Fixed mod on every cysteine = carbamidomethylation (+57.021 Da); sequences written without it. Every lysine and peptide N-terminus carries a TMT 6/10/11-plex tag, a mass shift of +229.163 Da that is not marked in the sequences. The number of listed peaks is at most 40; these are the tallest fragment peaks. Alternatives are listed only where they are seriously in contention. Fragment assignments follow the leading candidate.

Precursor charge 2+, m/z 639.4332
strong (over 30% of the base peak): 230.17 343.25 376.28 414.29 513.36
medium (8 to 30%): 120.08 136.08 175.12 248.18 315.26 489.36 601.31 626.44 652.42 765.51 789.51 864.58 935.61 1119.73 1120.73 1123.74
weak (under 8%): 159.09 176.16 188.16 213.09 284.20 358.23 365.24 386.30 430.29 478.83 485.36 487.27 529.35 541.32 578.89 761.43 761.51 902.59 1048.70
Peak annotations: 376.28 [y1+] | 489.36 [y2+] | 652.42 [y3+] | 765.51 [y4+] | 864.58 [y5+] | 935.61 [y6+] | 343.25 [b1+] | 414.29 [b2+] | 513.36 [b3+] | 626.44 [b4+] | 789.51 [b5+] | 902.59 [b6+] | 315.26 [a1+] | 386.30 [a2+] | 485.36 [a3+] | 761.51 [a5+] | 284.20 [AVL internal] | 136.08 [Imm-Y] | 230.17 [intact tag]
Candidate: IAVLYLK - 0.99
Elemental formula: C57[13C]8H110N10[15N]2O13 | Precursor error: -0.5 ppm | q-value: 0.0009 | Protein's organism: Homo sapiens | Precursor neutral mass: 1276.852 Da

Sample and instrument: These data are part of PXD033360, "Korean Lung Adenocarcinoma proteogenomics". Sample species: Homo sapiens. Sample details: material: lung tissue; clinical group: never-smoker lung adenocarcinoma without EGFR or ALK alteration; extract: tryptic peptides, high-pH reversed-phase fraction, global proteome; fraction: 11. Proteins were digested with trypsin. Note that the data were acquired on Q Exactive with HCD fragmentation.